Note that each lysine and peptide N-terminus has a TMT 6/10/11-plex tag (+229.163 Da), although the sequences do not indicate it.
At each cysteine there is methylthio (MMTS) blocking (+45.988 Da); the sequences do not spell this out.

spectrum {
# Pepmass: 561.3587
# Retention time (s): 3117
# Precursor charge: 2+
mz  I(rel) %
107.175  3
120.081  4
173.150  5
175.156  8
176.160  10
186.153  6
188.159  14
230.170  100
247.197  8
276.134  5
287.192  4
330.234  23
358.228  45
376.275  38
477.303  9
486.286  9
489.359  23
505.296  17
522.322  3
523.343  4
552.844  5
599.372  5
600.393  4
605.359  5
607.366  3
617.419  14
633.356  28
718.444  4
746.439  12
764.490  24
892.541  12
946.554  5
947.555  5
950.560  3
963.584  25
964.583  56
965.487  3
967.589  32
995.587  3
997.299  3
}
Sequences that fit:
1. AGFAGLK 0.90
Elemental formula: C47[13C]8H90N10[15N]2O12
Backbone bonds with an ion: 4 of 6
Protein's organism: Oryctolagus cuniculus
Order not fixed by the main ion series: A1-G2, A4-G5
Interpreted peaks: 376.275 -> y1, 489.359 -> y2, 617.419 -> y4, 764.490 -> y5, 358.228 -> b2, 505.296 -> b3, 633.356 -> b5, 746.439 -> b6, 600.393 -> y4-NH3, 330.234 -> a2, 477.303 -> a3, 605.359 -> a5, 718.444 -> a6, 552.844 -> precursor-NH3^2, 276.134 -> int GFA, 120.081 -> immonium F, 230.170 -> intact tag

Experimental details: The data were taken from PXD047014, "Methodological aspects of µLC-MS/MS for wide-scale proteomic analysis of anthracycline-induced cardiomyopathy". Source species: Oryctolagus cuniculus. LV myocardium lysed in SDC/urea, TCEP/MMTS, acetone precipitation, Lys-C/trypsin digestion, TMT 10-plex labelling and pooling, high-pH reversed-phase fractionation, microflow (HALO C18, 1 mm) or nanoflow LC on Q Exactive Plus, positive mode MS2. The digesting enzyme was trypsin. Peptides were fragmented with HCD.